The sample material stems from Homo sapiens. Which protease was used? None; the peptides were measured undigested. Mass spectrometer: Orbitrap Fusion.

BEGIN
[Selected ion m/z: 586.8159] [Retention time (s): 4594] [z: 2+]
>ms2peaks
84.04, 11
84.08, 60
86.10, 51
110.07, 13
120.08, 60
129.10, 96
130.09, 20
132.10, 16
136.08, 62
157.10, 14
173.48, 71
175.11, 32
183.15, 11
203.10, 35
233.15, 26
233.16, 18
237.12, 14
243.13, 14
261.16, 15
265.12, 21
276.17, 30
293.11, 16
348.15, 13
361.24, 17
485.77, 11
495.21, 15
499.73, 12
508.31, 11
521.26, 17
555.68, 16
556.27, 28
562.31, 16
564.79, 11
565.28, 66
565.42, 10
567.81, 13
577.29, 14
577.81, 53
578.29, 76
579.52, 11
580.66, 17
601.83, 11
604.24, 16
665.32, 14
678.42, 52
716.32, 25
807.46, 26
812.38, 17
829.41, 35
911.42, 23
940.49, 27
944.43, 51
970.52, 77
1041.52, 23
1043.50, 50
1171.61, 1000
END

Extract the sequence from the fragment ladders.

The precursor at m/z 586.8159, charge 2+, has a neutral mass of 1171.617 Da.

Series: y; read from: C-terminus; start: water plus a proton (19.018):
y1 132.10: +113.08 = L/I
y2 233.15: +101.05 = T
y3 361.24: +128.09 = K
y4 508.31: +147.07 = F
y6 678.42: +170.11 = a gap (could be A + V, or G + L/I, in either order)
y7 807.46: +129.04 = E
y8 970.52: +163.06 = Y
Between the last y ion and the whole peptide (MH+): 202.10 = maybe T + T

The b series goes from the N-terminus, and its starting value is a proton (1.007):
b2 203.10: +202.09 = a gap (could be A + M, or C + V, or T + T, in either order)
b4 495.21: +292.11 = a gap (could be E + Y, in either order)
b6 665.32: +170.11 = a gap (could be A + V, or G + L/I, in either order)
b7 812.38: +147.06 = F
b8 940.49: +128.11 = K
b9 1041.52: +101.03 = T
Gap from the last b ion to MH+ - H2O: 113.09 = L/I

The steps fix {202.09}YE{170.11}FKTL, where a mass stands for residues that they leave open. L stands for leucine or isoleucine, which have the same mass.

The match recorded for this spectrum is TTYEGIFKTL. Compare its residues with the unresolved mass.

The gap of 202.09 is TT, calculated 202.095.
The gap of 170.11 is GI, calculated 170.106.
Peptide mass: 1171.612 Da (calculated).

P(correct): 99%
Annotation: 84.04 [imm E-H2O], 84.08 [imm K-NH3], 86.10 [imm L/I], 120.08 [imm F], 132.10 [y1], 136.08 [imm Y], 175.11 [a2], 203.10 [b2], 233.15 [y2], 348.15 [b3-H2O], 361.24 [y3], 485.77 [y8^2], 495.21 [b4], 508.31 [y4], 521.26 [b9^2], 577.81 [precursor-H2O^2], 578.29 [precursor-NH3^2], 665.32 [b6], 678.42 [y6], 807.46 [y7], 812.38 [b7], 940.49 [b8], 970.52 [y8], 1041.52 [b9]